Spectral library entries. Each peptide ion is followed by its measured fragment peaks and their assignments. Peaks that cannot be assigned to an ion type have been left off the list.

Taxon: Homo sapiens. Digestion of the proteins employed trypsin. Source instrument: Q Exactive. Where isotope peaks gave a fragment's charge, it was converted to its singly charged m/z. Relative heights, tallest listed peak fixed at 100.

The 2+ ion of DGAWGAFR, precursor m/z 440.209
> 450.244 100.0 "y4";
> 636.323 75.8 "y5";
> 159.091 44.6 "immonium W";
> 173.055 40.8 "b2";
> 175.118 10.5 "y1";
> 244.091 9.4 "b3";
> 145.060 8.8 "a2";
> 707.366 8.4 "y6";
> 393.222 7.6 "y3";
> 305.160 6.5 "y2-17";
> 619.302 5.3 "y5-17";
> 322.185 4.3 "y2";
> 216.097 4.2 "a3";
> 158.092 3.8 "y1-17";
> 318.666 3.7 "y5(2+)";
> 315.144 2.0 "int. GAW";
> 433.219 2.0 "y4-17";
> 430.169 1.3 "b4";
> 764.386 1.2 "y7"
Est. probability: 99%

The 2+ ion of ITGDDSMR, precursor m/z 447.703
> 781.312 100.0 "y7";
> 680.263 90.5 "y6";
> 187.143 23.4 "a2";
> 175.118 18.2 "y1";
> 508.217 18.0 "y4";
> 393.191 15.5 "y3";
> 215.138 8.8 "b2";
> 623.245 3.3 "y5";
> 158.092 2.9 "y1-17";
> 391.159 2.3 "y7(2+)";
> 763.294 1.9 "y7-18";
> 289.132 1.9 "y2-17";
> 197.127 1.7 "b2-18";
> 159.076 1.3 "int. TG"
Est. probability: 99%